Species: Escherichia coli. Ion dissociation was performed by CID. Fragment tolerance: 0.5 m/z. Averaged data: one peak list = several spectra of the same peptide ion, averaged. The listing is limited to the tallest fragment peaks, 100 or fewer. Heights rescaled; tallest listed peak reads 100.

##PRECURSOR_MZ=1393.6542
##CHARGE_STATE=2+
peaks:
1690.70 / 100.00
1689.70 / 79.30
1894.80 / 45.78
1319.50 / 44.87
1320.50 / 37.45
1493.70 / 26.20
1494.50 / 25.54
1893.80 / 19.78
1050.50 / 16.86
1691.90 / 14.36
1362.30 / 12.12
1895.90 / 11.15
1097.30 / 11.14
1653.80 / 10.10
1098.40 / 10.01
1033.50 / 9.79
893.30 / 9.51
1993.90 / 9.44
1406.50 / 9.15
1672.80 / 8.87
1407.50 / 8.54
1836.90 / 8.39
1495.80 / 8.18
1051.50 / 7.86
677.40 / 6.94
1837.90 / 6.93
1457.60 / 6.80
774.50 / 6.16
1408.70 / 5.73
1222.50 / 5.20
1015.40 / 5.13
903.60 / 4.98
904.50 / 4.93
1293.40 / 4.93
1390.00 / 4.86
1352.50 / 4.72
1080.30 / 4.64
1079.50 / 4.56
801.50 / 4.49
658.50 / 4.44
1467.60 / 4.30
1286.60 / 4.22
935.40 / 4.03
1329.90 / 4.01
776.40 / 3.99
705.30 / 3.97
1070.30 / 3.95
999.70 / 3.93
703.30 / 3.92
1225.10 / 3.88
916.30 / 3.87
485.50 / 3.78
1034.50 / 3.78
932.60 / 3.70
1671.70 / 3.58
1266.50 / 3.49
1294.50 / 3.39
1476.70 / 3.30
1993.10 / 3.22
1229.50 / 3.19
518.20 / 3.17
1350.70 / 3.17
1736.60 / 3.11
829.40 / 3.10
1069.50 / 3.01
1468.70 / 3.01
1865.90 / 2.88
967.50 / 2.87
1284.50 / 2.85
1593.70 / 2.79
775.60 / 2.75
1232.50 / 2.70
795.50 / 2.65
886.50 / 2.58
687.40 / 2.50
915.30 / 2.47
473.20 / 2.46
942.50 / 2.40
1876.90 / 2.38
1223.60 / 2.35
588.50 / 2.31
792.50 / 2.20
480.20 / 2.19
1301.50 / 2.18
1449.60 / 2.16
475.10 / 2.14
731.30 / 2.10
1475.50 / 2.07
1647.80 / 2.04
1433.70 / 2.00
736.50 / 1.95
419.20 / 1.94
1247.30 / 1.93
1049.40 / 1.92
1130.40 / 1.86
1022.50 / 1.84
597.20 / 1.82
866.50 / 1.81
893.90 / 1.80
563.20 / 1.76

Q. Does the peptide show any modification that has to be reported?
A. Yes, namely oxidation on M1 and oxidation on M6.

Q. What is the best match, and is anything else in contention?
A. M[+15.9949]GVDVM[+15.9949]EVGFPVSSPGDFESVQTIAR (firm, 99%)

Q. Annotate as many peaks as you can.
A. 687.40 -> y6+; 1050.50 -> y9+; 1222.50 -> y11+; 1319.50 -> y12+; 1406.50 -> y13+; 1493.70 -> y14+; 1689.70 -> y16+; 1836.90 -> y17+; 1893.80 -> y18+; 518.20 -> b5+; 893.30 -> b8+; 1097.30 -> b10+; 1293.40 -> b12+; 1467.60 -> b14+; 1736.60 -> b17+; 1033.50 -> y9-NH3+; 1301.50 -> y12-H2O+; 1475.50 -> y14-H2O+; 1671.70 -> y16-H2O+; 1449.60 -> b14-H2O+; 1352.50 -> a13+; 1034.50 -> y9-NH3+ isotope; 1051.50 -> y9+ isotope; 1223.60 -> y11+ isotope; 1294.50 -> b12+ isotope; 1320.50 -> y12+ isotope; 1407.50 -> y13+ isotope; 1468.70 -> b14+ isotope; 1494.50 -> y14+ isotope; 1690.70 -> y16+ isotope; 1837.90 -> y17+ isotope

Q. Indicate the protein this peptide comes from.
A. 2-isopropylmalate synthase (leuA, P09151), residues 38 to 63.

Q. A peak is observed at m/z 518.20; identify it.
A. Ion: b5+. m/z: 518.20. Corresponds to the first 5 residues (MGVDV), charge 1+.

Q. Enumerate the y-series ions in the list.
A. y6, y9, y11, y12, y13, y14, y16, y17 and y18.

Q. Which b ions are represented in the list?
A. b5, b8, b10, b12, b14 and b17.